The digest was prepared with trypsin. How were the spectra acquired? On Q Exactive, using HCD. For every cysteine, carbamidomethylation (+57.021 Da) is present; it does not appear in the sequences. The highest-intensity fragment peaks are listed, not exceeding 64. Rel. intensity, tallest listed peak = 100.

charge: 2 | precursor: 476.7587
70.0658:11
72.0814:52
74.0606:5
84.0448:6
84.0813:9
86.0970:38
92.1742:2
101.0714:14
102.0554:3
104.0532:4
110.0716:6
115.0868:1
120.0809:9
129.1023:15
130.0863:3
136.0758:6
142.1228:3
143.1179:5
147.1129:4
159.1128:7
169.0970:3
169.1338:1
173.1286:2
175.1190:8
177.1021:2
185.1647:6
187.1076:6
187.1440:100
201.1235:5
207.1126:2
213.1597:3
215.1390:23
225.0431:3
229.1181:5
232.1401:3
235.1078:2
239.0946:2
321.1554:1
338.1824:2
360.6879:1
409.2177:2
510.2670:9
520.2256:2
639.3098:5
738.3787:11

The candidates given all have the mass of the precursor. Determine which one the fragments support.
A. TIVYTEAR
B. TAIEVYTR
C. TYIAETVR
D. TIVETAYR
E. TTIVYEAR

D: TIVETAYR.

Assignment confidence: firm
Ion assignments: 175.12 is y1, 338.18 is y2, 409.22 is y3, 510.27 is y4, 639.31 is y5, 738.38 is y6, 215.14 is b2, 321.16 is y2-NH3, 360.69 is y6-H2O²⁺, 74.06 is a1, 187.14 is a2, 185.16 is internal IV-CO, 201.12 is internal VE-CO, 207.11 is internal AY-CO, 213.16 is internal IV, 229.12 is internal VE, 235.11 is internal AY, 72.08 is Imm-V, 84.04 is Imm-E-H2O, 86.10 is Imm-L/I, 102.06 is Imm-E, 136.08 is Imm-Y